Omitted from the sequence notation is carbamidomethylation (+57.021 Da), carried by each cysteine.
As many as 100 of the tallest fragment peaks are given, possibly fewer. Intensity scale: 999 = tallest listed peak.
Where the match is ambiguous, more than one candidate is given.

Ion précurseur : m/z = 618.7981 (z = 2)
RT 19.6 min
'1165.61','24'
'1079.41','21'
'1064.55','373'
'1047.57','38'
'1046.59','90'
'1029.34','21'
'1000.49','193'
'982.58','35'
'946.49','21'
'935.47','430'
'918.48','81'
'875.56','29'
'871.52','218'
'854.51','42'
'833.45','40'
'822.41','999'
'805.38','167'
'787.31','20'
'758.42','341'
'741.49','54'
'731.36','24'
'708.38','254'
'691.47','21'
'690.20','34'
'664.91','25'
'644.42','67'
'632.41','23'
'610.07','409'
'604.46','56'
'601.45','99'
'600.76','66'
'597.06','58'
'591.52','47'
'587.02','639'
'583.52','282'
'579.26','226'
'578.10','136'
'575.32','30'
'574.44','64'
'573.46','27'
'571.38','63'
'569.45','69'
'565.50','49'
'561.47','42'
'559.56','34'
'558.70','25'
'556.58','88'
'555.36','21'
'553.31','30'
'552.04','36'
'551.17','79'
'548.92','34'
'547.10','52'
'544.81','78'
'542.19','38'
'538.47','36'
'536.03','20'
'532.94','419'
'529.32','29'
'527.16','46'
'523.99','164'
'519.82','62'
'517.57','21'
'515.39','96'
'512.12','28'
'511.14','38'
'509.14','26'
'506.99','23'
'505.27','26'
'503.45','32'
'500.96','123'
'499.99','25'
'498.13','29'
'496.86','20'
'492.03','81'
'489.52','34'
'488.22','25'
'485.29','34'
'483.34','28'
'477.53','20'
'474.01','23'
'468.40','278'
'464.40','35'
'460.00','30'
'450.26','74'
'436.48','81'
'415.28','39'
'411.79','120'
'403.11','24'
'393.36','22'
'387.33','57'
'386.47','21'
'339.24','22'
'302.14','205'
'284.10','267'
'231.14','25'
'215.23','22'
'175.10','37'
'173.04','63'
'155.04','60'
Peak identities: b(2)-H2O = 155.04 | b(2) = 173.04 | y(1) = 175.10 | b(3)-H2O = 284.10 | b(3) = 302.14 | a(4) = 387.33 | y(6)^2+ = 411.79 | b(4) = 415.28 | y(3) = 450.26 | y(7)^2+ = 468.40 | y(8)-H2O^2+ = 523.99 | b(5) = 529.32 | y(8)^2+ = 532.94 | y(4) = 579.26 | y(9)^2+ = 583.52 | parent-H2O^2+ = 610.07 | y(5) = 708.38 | b(7) = 787.31 | y(6)-NH3 = 805.38 | y(6) = 822.41 | y(7)-NH3 = 918.48 | y(7) = 935.47 | y(8)-H2O = 1046.59 | y(8) = 1064.55 | y(9) = 1165.61
Leading candidate: ATEINEEM[+15.9949]KR
Assignment confidence: 99%
Molecular formula: C49H85N15O20S | Bonds covered: 8 of 9 | Neutral mass: 1235.582 Da | Order taken from the database: M8-K9

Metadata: The sample: run type: fraction series; organism: Candidatus Nanohaloarchaeum antarcticus with Halorubrum lacusprofundi (enrichment co-culture); material: cells (whole cell protein extract); extract: SDS-PAGE gel slice, in-gel trypsin digest; fraction: gel slice 95-175 kDa. The enzyme used for digestion was trypsin. Data acquired on Orbitrap Fusion Lumos. The fragment scans are low resolution (about ±0.5 m/z).